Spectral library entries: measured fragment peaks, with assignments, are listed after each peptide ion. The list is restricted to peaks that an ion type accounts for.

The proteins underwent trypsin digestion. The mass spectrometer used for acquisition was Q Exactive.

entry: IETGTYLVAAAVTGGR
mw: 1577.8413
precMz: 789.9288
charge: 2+
mz_values: [136.076, 158.092, 159.076, 175.119, 214.119, 215.139, 242.113, 243.134, 260.125, 277.154, 289.161, 344.180, 389.166, 390.208, 484.239, 489.280, 560.315, 631.353, 647.304, 660.354, 702.388, 760.392, 801.455, 859.450, 914.541, 1077.603, 1178.655, 1235.673, 1336.721]
intensity_values: [11, 2, 3, 7, 2, 25, 7, 31, 6, 9, 4, 7, 3, 15, 3, 16, 25, 33, 10, 3, 100, 4, 78, 3, 55, 42, 9, 18, 23]
annotation: ["imm(Y)", "y1-NH3", "internal TG", "y1", "internal AAA", "a2", "internal TGT-H2O", "b2", "internal TGT", "internal YL", "y3", "b3", "internal ETGT", "y4", "b5-H2O", "y5", "y6", "y7", "b6-H2O", "y14-NH3++", "y8", "b7-H2O", "y9", "b8-H2O", "y10", "y11", "y12", "y13", "y14"]
Assignment confidence: 99%

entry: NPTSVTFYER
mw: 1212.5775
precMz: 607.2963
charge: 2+
mz_values: [84.045, 87.056, 102.055, 120.081, 136.076, 158.092, 175.119, 195.076, 212.103, 296.124, 304.165, 467.229, 614.294, 715.340, 814.420, 901.444, 1002.488]
intensity_values: [33, 8, 44, 89, 29, 25, 97, 28, 33, 14, 10, 9, 42, 100, 30, 66, 27]
annotation: ["imm(E-H2O)", "a1", "imm(E)", "imm(F)", "imm(Y)", "y1-NH3", "y1", "b2-NH3", "b2", "b3-NH3", "y2", "y3", "y4", "y5", "y6", "y7", "y8"]
Assignment confidence: 99%

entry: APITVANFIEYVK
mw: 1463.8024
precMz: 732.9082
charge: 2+
mz_values: [120.081, 129.102, 130.086, 136.076, 141.102, 147.113, 169.097, 173.128, 183.149, 186.087, 197.128, 201.123, 211.144, 215.139, 228.171, 243.133, 246.182, 254.186, 262.117, 264.170, 282.181, 294.181, 312.192, 333.155, 355.233, 365.218, 375.201, 383.228, 406.198, 409.244, 411.261, 432.221, 446.239, 454.301, 464.288, 482.295, 504.247, 520.275, 538.287, 651.369, 697.382, 798.432, 912.482, 983.518, 1056.565, 1082.589, 1183.633, 1296.713]
intensity_values: [3, 9, 12, 15, 66, 18, 100, 6, 49, 3, 3, 3, 21, 8, 2, 6, 10, 3, 2, 10, 15, 25, 21, 12, 3, 29, 7, 18, 2, 21, 5, 2, 3, 6, 10, 7, 5, 7, 22, 13, 2, 8, 15, 48, 2, 23, 43, 13]
annotation: ["imm(F)", "y1-H2O", "y1-NH3", "imm(Y)", "a2", "y1", "b2", "internal TV-CO", "internal PI-CO", "internal AN", "internal IT-H2O", "internal TV", "internal PI", "internal IT", "y2-H2O", "internal IE", "y2", "a3", "internal NF", "b3-H2O", "b3", "internal PIT-H2O", "internal PIT", "internal ANF", "a4", "b4-H2O", "internal NFI", "b4", "internal IEY", "y3", "internal PITV", "internal VANF", "internal ANFI", "a5", "b5-H2O", "b5", "internal NFIE", "y4-H2O", "y4", "y5", "y12++", "y6", "y7", "y8", "b10", "y9", "y10", "y11"]
Assignment confidence: 99%